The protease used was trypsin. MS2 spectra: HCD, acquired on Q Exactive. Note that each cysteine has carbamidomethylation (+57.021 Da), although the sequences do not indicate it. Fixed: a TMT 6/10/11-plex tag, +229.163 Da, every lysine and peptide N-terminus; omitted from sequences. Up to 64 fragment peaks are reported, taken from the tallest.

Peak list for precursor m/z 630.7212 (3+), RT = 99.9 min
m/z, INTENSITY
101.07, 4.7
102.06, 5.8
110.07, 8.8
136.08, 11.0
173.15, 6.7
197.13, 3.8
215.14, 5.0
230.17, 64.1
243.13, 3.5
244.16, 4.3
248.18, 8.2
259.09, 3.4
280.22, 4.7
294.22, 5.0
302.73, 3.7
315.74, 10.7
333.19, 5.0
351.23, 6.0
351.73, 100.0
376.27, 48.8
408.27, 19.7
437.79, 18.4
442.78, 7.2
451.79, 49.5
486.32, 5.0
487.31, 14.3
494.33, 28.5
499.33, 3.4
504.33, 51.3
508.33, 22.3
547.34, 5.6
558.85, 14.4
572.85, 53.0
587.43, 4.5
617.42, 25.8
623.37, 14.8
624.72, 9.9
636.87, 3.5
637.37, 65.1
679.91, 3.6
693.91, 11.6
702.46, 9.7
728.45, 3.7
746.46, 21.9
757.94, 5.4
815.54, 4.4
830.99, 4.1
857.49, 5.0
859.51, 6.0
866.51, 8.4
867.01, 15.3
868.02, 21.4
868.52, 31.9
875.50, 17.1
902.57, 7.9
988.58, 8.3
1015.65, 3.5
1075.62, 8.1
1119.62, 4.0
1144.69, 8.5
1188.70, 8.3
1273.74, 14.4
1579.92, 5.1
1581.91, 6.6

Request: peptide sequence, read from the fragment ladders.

The 3+ precursor at m/z 630.7212 corresponds to a neutral mass of 1889.142 Da.

y ladder, read from the C-terminal end, beginning with water plus a proton (19.018):
y1 376.27: +357.25 = K(+229.16)
y2 504.33: +128.06 = Q
y3 617.42: +113.09 = L/I
y4 746.46: +129.04 = E
y5 875.50: +129.04 = E
y6 988.58: +113.08 = L/I
y7 1075.62: +87.04 = S
y8 1188.70: +113.08 = L/I
Last y -> MH+ (whole peptide): 701.45 = a gap that may be D + K(+229.16), after taking off the terminal +229.16 (this step gives no order)

b ions, from the N-terminus, starting at a proton (1.007):
b1 587.43: +586.42 = K(+229.16) with the terminal +229.16
b2 702.46: +115.03 = D
b3 815.54: +113.08 = L/I
b4 902.57: +87.03 = S
b5 1015.65: +113.08 = L/I
b6 1144.69: +129.04 = E
b7 1273.74: +129.05 = E
(MH+ - H2O) less the final b ion: 598.40 = a gap (residues unknown)

The matching sequence is KDLSLEEIQK, which has a calculated mass of 1889.144 Da. Note that the steps do not separate L from I.

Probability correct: 0.99
Annotation:
m/z 376.27: y1
m/z 504.33: y2
m/z 617.42: y3
m/z 746.46: y4
m/z 875.50: y5
m/z 988.58: y6
m/z 1075.62: y7
m/z 1188.70: y8
m/z 587.43: b1
m/z 294.22: b1++
m/z 702.46: b2
m/z 351.73: b2++
m/z 815.54: b3
m/z 408.27: b3++
m/z 902.57: b4
m/z 451.79: b4++
m/z 1015.65: b5
m/z 508.33: b5++
m/z 1144.69: b6
m/z 572.85: b6++
m/z 1273.74: b7
m/z 637.37: b7++
m/z 693.91: b8++
m/z 757.94: b9++
m/z 486.32: y2-H2O
m/z 487.31: y2-NH3
m/z 244.16: y2-NH3++
m/z 728.45: y4-H2O
m/z 857.49: y5-H2O
m/z 442.78: b4-H2O++
m/z 499.33: b5-H2O++
m/z 624.72: parent-H2O+++
m/z 215.14: LE-CO internal
m/z 243.13: LE internal
m/z 259.09: EE internal
m/z 101.07: imm Q
m/z 102.06: imm E
m/z 230.17: whole tag